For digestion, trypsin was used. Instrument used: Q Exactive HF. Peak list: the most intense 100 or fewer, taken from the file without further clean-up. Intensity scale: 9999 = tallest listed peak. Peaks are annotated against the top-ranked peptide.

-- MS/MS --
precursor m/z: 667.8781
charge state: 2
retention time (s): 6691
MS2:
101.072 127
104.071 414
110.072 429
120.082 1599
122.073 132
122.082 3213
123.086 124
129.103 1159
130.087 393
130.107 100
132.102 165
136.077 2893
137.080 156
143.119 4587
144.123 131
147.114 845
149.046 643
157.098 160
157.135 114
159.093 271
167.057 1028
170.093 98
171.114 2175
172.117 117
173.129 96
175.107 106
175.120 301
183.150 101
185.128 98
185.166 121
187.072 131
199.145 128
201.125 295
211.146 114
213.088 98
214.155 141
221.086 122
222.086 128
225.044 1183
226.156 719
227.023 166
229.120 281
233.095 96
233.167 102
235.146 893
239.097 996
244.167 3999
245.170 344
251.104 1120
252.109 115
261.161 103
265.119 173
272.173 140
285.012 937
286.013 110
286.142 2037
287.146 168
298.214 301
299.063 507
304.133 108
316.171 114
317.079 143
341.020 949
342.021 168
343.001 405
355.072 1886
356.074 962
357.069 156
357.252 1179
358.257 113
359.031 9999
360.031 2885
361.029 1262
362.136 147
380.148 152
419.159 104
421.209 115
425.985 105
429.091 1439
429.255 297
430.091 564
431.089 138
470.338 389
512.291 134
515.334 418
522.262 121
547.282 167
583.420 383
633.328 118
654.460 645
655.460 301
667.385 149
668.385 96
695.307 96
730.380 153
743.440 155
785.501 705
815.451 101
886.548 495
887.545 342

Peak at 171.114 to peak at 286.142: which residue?
A residue mass of 115.027, that of aspartate (D), matches the observed gap of 115.028.

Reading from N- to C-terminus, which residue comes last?
Lysine (K).

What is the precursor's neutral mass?
Take the m/z, subtract 1.00728, multiply what remains by 2, and you get 1333.742 Da.

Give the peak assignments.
{"129.103": "y1-H2O", "130.087": "y1-NH3", "130.107": "y1-H2O+i", "136.077": "imm Y", "137.080": "imm Y+i", "143.119": "a2", "144.123": "a2+i", "147.114": "y1", "171.114": "b2", "172.117": "b2+i", "226.156": "y2-H2O", "244.167": "y2", "245.170": "y2+i", "286.142": "b3", "287.146": "b3+i", "298.214": "int AIL", "304.133": "int TMA", "316.171": "int MAI", "357.252": "y3", "358.257": "y3+i", "362.136": "int DYT-H2O", "380.148": "int DYT", "429.255": "int MAIL", "470.338": "y4", "583.420": "y5", "654.460": "y6", "655.460": "y6+i", "785.501": "y7", "886.548": "y8", "887.545": "y8+i"}

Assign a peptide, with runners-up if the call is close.
GLDYTMAILLPK
Confidence: near certain, 99%

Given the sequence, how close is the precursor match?
The theoretical value, m/z 667.8731, yields a relative error of +7.6 ppm.